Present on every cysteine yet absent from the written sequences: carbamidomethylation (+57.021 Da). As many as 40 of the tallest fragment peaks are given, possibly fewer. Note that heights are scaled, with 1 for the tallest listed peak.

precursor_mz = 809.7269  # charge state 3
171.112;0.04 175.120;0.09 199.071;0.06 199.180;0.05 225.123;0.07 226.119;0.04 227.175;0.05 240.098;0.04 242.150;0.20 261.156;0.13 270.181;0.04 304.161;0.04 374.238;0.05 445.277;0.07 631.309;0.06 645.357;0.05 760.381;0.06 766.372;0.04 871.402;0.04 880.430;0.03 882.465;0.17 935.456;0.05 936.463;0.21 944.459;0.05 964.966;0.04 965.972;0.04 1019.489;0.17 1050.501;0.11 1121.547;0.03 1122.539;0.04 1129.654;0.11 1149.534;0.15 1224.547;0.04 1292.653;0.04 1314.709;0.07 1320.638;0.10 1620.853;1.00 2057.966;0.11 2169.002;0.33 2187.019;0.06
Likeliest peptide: LQQEGIDVSHGLMMQDAEAINK (very high, 99%)
Mods: none
Elemental formula: C101H167N29O36S2
Monoisotopic mass: 2426.1570 Da
Precursor error: +0.8 ppm
Intensity explained: 39%
Cleavages seen: 11 of 21
Peak labels: y20-17 = 2169.002, y17^2 = 936.463, b2 = 242.150, y9 = 1019.489, y2 = 261.156, y19 = 2057.966, y12 = 1320.638, y4 = 445.277, b2-17 = 225.123, y7 = 760.381, y3 = 374.238, y6 = 645.357, y18^2 = 964.966, b7-18 = 766.372

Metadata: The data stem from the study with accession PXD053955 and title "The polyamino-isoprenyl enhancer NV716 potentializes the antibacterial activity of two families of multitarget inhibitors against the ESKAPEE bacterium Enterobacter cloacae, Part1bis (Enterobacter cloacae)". Source species: Enterobacter cloacae. Recorded for this sample: strain: ATCC 23355; material: cell lysate; extract: streptavidin enrichment of click-labelled proteins. Proteolytic enzyme: trypsin. The measurements were made on Q Exactive Plus. Fragment peaks have been charge-reduced to 1+ wherever their charge could be determined.